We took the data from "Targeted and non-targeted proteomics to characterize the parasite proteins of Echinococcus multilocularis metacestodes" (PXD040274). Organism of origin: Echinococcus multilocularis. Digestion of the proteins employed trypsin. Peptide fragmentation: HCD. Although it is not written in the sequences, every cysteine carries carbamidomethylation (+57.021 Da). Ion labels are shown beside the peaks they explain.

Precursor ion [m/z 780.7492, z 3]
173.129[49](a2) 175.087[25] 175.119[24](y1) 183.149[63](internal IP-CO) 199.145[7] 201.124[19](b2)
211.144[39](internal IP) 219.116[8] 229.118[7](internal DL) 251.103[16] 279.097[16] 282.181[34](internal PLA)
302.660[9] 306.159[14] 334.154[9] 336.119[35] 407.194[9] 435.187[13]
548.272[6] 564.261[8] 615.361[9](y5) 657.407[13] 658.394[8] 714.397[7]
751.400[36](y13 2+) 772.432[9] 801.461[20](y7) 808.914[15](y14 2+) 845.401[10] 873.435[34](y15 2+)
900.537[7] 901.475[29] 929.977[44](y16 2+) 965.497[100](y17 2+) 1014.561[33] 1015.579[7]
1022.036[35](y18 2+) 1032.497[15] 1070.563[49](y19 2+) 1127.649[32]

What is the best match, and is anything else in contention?
SIPLAIEDCGRDLVSVQALQR (very strong)
Likely co-fragmented peptide: DYGVLIEDQGIALR, charge 2, m/z 781.41; its peaks: b2 279.097, b3 336.119, b4 435.187, b5 548.272, y6 657.407, y7 772.432, y8 901.475, y9 1014.561, y10 1127.649